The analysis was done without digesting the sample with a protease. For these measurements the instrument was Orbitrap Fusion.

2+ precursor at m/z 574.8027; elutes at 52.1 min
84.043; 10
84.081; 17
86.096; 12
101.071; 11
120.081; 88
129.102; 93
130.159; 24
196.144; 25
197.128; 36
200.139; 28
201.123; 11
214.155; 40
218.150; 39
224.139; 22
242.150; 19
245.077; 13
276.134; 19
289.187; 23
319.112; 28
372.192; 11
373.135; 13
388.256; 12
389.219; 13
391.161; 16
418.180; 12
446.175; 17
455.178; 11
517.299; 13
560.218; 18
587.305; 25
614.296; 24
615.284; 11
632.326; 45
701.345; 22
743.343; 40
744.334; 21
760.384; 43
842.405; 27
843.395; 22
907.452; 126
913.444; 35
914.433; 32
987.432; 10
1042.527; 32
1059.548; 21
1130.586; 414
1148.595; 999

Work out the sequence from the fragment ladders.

With m/z 574.8027 and charge 2+, the precursor has a neutral mass of 1147.591 Da.

y fragments, read from the C-terminus, starting with one water and one proton (19.018):
y2 218.150: +199.132 = tentatively A + K, order unknown
y3 289.187: +71.037 = A
y4 388.256: +99.069 = V
y5 517.299: +129.043 = E
y6 632.326: +115.027 = D
y7 760.384: +128.058 = Q
y8 907.452: +147.068 = F
Gap from the last y ion to MH+: 241.15 = tentatively L/I + Q, order unknown

Reading the b ions from the N-terminus, with a proton (1.007) as the start:
b2 242.150: +241.143 = tentatively L/I + Q, order unknown
b3 389.219: +147.069 = F
b ion 1059.548: +670.329 = an unassigned stretch
Remaining mass between the last b ion and MH+ - H2O: 71.04 = A

Between the cleavages of b 1059.548 and y 218.150, by the precursor mass: 128.09 = K

Partial sequence: (241.143 Da)FQDEVAKA.

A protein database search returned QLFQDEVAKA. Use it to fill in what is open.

- QL: calculated 241.143, observed 241.143
Calculated mass 1147.587 Da; observed 1147.591 Da.

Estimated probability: 99%
Assignments: E-H2O immonium = 84.04, K-NH3 immonium = 84.08, L/I immonium = 86.10, a1 = 101.07, F immonium = 120.08, y2-H2O = 200.14, y2-NH3 = 201.12, a2 = 214.16, y2 = 218.15, b2-H2O = 224.14, b2 = 242.15, y3 = 289.19, b3-NH3 = 372.19, internal QDE = 373.14, y4 = 388.26, b3 = 389.22, internal FQD = 391.16, y5 = 517.30, b5-H2O = 614.30, y6 = 632.33, b6-H2O = 743.34, y7 = 760.38, b7-H2O = 842.41, b7-NH3 = 843.40, y8 = 907.45, b8-H2O = 913.44, b8-NH3 = 914.43, b9-NH3 = 1042.53, b9 = 1059.55, parent = 1148.60